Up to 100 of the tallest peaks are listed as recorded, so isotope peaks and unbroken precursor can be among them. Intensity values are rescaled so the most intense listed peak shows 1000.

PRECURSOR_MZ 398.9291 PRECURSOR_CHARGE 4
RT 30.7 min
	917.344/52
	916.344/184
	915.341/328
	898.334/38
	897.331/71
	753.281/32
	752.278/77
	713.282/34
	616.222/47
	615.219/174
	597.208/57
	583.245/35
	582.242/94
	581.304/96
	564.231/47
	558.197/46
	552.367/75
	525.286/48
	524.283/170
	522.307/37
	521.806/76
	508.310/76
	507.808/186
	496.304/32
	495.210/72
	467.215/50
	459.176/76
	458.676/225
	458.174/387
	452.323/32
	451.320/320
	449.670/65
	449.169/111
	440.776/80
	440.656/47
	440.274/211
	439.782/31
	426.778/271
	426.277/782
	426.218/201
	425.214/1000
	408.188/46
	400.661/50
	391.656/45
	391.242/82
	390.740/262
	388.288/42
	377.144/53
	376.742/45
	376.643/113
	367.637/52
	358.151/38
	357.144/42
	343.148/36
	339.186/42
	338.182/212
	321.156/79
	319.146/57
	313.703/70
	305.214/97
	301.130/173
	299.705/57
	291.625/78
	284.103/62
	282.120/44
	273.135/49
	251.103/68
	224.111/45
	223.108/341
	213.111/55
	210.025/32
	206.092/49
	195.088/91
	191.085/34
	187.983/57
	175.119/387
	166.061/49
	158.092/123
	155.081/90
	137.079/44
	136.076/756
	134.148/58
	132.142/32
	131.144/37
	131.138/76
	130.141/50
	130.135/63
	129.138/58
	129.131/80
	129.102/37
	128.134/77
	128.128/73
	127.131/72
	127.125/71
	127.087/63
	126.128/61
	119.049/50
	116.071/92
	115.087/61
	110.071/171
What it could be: {"YHGHSMSDPGVSYR": "firm, 99%"}
Mods: none
Formula: C68H97N21O22S
Calculated monoisotopic mass: 1591.6838 Da
Error: +2.2 ppm
Bond coverage: 11 of 13
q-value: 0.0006
Protein: Pyruvate dehydrogenase E1 component subunit alpha, somatic form, mitochondrial (Pdha1, P35486)
Protein positions: 289-302
Taxon: Mus musculus
Observed mass: 1591.687 Da
Residues whose order the peaks leave open: Y1-H2, G3-H4
Annotation: imm H (110.071), reporter ion (126.128), int(PG-CO) (127.087), reporter ion (127.125), reporter ion (127.131), reporter ion (128.128), reporter ion (128.134), reporter ion (129.131), reporter ion (129.138), reporter ion (130.135), reporter ion (130.141), reporter ion (131.138), reporter ion (131.144), reporter ion (132.142), reporter ion (134.148), imm Y (136.076), imm Y 13C (137.079), int(PG) (155.081), y1-NH3 (158.092), y1 (175.119), int(HG) (195.088), y3 2+ (213.111), int(SY-CO) (223.108), int(SY-CO) 13C (224.111), int(SY) (251.103), a2 (273.135), int(GHS) (282.120), b5 2+ (291.625), b2 (301.130), y2-NH3 (321.156), y2 (338.182), y2 13C (339.186), b6 2+ (357.144), b7-H2O 2+ (391.656), b7 2+ (400.661), y3-NH3 (408.188), y3 (425.214), y3 13C (426.218), b8-H2O 2+ (449.169), b8-H2O 2+ 13C (449.670), b8 2+ (458.174), b8 2+ 13C (458.676), b8 2+ 13C2 (459.176), a4 (467.215), b4 (495.210), y4 (524.283), y4 13C (525.286), b5-H2O (564.231), y5 (581.304), b5 (582.242), b5 13C (583.245), b6 (713.282), b8-H2O (897.331), b8-H2O 13C (898.334), b8 (915.341), b8 13C (916.344), b8 13C2 (917.344)

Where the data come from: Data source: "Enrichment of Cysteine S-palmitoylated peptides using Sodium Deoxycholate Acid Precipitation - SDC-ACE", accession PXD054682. The study's record names Acyrthosiphon pisum and Mus musculus. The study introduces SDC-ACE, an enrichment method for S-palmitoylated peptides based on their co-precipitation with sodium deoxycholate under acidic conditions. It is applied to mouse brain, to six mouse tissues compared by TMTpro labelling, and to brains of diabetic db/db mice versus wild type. Sample details: material: tissue membrane protein fraction (pooled TMT mix of six tissues); tmt channels: kidney, heart, brain, liver, brown adipose tissue, white adipose tissue (2 replicates each), tissue mixture; extract: SDC-ACE enriched de-palmitoylated peptides; method: TMTpro labelling, high pH RP fractionation, Orbitrap Exploris 480, HCD; fraction: high pH fraction 04. Digestion: trypsin. Fragmentation was done with HCD.